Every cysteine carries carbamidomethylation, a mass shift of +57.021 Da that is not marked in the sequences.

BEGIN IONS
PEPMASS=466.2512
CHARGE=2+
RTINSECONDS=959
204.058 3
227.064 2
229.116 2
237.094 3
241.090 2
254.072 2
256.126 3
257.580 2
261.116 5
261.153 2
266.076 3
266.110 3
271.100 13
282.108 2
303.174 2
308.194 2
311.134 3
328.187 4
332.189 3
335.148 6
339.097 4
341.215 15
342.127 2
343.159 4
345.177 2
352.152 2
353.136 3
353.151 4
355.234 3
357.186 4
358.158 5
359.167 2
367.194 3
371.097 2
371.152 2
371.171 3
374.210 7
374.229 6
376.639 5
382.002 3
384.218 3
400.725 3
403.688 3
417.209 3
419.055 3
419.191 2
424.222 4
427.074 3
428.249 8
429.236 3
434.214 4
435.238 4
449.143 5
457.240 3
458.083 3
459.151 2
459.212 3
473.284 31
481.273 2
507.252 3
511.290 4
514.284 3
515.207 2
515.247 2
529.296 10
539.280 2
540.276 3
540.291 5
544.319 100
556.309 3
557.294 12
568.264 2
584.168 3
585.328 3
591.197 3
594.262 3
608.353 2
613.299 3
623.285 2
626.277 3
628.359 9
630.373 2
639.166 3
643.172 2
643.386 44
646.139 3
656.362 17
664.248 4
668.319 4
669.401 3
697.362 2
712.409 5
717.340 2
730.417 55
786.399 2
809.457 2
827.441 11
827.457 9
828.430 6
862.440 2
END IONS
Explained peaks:
* 261.116 = a3
* 271.100 = b3-H2O
* 303.174 = y3
* 341.215 = internal-VAVA
* 345.177 = internal-SSVA
* 357.186 = y4-NH3
* 371.152 = b4-NH3
* 374.210 = y4
* 400.725 = y9-NH3++
* 457.240 = precursor-H2O++
* 459.212 = b5
* 473.284 = y5
* 540.276 = b6-H2O
* 544.319 = y6
* 643.386 = y7
* 712.409 = y8-H2O
* 730.417 = y8
Best match: NSSVAVAAGR
Reliability: almost certain
Mods: none
Precursor error: -0.5 ppm
Share of listed intensity explained: 49%
Bonds covered: 6 of 9
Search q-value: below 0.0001
Protein: Iron-regulated outer membrane virulence protein (CCNA_01196, A0A0H3C8V7)
Residues: 267-276
Taxon: Caulobacter vibrioides

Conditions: The sample was sourced from Caulobacter vibrioides NA1000. The sample: strain: NA1000; medium: PYE. The proteins were cleaved with trypsin. What were the spectra measured on? timsTOF Pro.